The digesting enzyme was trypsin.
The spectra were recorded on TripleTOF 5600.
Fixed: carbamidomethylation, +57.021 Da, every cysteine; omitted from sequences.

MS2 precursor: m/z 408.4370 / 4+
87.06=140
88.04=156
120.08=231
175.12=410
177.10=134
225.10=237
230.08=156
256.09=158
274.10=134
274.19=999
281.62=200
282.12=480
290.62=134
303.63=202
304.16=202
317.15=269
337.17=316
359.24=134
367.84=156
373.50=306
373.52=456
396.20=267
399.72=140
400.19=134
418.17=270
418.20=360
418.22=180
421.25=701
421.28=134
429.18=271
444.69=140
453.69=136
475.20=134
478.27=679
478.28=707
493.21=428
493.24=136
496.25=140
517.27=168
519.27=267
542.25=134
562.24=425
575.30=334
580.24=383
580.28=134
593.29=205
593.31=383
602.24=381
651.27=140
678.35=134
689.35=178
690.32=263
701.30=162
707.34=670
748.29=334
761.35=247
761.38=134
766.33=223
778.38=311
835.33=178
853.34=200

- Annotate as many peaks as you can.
  175.12 [y1]; 274.19 [y2]; 421.25 [y3]; 478.28 [y4]; 593.31 [y5]; 707.34 [y6]; 778.38 [y7]; 225.10 [b2]; 282.12 [b3]; 493.21 [b5]; 580.24 [b6]; 290.62 [b6^2]; 651.27 [b7]; 853.34 [b9]; 575.30 [y5-H2O]; 689.35 [y6-H2O]; 690.32 [y6-NH3]; 761.35 [y7-NH3]; 475.20 [b5-H2O]; 562.24 [b6-H2O]; 281.62 [b6-H2O^2]; 748.29 [b8-H2O]; 835.33 [b9-H2O]; 418.17 [b9-H2O^2]; 453.69 [b10-H2O^2]; 230.08 [internal-ND]; 256.09 [internal-SAD-H2O]; 274.10 [internal-SAD]; 88.04 [imm D]; 120.08 [imm F]

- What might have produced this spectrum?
  HSGPNSADSANDGFVR (99%)

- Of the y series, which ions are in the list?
  y1, y2, y3, y4, y5, y6 and y7.

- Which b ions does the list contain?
  b2, b3, b5, b6, b7 and b9.